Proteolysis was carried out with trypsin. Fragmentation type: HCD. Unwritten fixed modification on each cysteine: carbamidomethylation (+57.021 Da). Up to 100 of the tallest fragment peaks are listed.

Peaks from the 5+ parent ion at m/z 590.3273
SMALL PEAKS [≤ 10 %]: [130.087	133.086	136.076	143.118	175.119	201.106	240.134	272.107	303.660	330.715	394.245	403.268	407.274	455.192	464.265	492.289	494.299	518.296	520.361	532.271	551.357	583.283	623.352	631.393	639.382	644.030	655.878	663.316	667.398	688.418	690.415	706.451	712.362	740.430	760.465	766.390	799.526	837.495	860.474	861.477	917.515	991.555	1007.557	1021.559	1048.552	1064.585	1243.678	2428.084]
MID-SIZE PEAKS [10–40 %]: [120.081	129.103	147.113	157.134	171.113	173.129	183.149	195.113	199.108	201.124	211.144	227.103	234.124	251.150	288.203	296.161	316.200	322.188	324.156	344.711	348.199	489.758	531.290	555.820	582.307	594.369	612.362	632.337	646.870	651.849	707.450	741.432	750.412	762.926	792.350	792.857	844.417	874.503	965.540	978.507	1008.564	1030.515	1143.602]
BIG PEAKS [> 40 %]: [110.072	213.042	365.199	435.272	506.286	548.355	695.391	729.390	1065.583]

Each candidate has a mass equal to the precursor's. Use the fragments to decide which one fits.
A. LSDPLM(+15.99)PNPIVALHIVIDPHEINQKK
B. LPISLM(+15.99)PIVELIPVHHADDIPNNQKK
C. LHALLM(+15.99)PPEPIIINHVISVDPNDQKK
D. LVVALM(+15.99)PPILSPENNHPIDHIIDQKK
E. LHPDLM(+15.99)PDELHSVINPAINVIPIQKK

Answer: C (LHALLM(+15.99)PPEPIIINHVISVDPNDQKK). The counts of b and y ions that match are 3 for A, 3 for B, 18 for C, 6 for D and 4 for E.

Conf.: very strong
Ions assigned: 147.113: y1 | 403.268: y3 | 518.296: y4 | 632.337: y5 | 729.390: y6 | 365.199: y6++ | 844.417: y7 | 1030.515: y9 | 1143.602: y10 | 860.474: y15++ | 965.540: y17++ | 644.030: y17+++ | 251.150: b2 | 322.188: b3 | 435.272: b4 | 548.355: b5 | 695.391: b6 | 348.199: b6++ | 129.103: y1-H2O | 130.087: y1-NH3 | 712.362: y6-NH3 | 1021.559: y18-NH3++ | 631.393: b6-CH4SO | 407.274: a4 | 520.361: a5 | 667.398: a6 | 324.156: PPE internal | 455.192: PNDQ internal | 464.265: INHV internal | 551.357: PIIIN internal | 583.283: PNDQK internal | 688.418: PIIINH internal | 110.072: Imm-H